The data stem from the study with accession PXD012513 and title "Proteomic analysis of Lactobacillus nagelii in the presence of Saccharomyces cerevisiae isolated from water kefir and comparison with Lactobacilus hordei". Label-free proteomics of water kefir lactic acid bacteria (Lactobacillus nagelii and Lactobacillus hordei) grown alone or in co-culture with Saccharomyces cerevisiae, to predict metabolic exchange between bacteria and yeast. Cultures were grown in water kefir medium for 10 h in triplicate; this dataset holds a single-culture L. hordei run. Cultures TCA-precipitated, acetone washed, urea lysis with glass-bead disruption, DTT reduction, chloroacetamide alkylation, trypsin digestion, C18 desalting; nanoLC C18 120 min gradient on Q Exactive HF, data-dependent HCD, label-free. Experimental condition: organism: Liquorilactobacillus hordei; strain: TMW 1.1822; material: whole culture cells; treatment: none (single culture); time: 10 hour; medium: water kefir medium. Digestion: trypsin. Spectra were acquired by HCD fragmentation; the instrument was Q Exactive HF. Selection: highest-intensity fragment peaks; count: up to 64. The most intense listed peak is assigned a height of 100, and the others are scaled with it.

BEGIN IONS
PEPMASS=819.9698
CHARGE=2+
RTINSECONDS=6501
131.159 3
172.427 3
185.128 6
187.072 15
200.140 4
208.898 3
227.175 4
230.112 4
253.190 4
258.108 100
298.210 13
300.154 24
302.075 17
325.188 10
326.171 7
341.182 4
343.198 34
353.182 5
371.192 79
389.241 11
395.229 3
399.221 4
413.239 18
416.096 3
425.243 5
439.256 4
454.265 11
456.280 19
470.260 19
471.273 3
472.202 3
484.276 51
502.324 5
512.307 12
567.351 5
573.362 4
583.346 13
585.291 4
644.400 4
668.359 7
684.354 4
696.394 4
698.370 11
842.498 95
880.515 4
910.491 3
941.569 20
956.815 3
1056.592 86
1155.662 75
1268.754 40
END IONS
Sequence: ADALLVDVPTAALLEK
How sure: 99%
Chemical formula: C74H127N17O24
Precursor error: +0.6 ppm
Cleavages seen: 11 of 15
Species: Liquorilactobacillus nagelii
Precursor neutral mass: 1637.925 Da
Stretches of unproven order: A1-D2, P9-T10, L14-K16
Fragment ions: 389.241 = y3; 502.324 = y4; 573.362 = y5; 644.400 = y6; 842.498 = y8; 941.569 = y9; 1056.592 = y10; 1155.662 = y11; 1268.754 = y12; 187.072 = b2; 258.108 = b3; 371.192 = b4; 484.276 = b5; 583.346 = b6; 698.370 = b7; 413.239 = y8-NH3++; 353.182 = b4-H2O; 230.112 = a3; 343.198 = a4; 456.280 = a5; 185.128 = internal-AL; 227.175 = internal-LL; 298.210 = internal-ALL; 300.154 = internal-DAL; 341.182 = internal-PTAA; 454.265 = internal-PTAAL; 567.351 = internal-PTAALL